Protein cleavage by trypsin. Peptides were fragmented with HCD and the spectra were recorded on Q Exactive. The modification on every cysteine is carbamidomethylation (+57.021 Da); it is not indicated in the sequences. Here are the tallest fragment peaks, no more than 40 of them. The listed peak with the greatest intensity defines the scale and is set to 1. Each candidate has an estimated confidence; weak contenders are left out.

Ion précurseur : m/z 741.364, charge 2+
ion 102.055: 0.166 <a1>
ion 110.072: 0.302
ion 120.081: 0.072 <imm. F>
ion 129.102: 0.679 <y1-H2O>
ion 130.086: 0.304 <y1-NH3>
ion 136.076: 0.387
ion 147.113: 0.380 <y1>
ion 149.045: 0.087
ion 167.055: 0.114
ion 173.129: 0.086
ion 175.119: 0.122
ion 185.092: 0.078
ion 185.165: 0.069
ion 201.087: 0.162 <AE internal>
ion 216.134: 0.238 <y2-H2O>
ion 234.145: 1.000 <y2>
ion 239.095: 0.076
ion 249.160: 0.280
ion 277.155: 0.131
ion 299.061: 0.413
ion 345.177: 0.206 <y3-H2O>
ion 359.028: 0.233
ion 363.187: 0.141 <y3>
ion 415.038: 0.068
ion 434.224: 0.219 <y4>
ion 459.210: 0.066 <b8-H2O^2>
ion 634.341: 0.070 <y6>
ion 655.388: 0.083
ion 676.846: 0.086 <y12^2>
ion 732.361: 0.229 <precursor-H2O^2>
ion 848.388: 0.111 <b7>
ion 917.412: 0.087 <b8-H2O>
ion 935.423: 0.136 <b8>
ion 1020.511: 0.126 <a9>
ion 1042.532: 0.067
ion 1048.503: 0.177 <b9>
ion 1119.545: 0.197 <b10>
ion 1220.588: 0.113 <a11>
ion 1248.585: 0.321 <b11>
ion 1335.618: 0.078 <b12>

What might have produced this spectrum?
1. ETANRFESIAESK - 98%

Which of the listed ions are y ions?
y1, y2, y3, y4, y6 and y12.

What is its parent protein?
Exported protein (VSAL_II0512, B6ERD3), residues 37 to 49.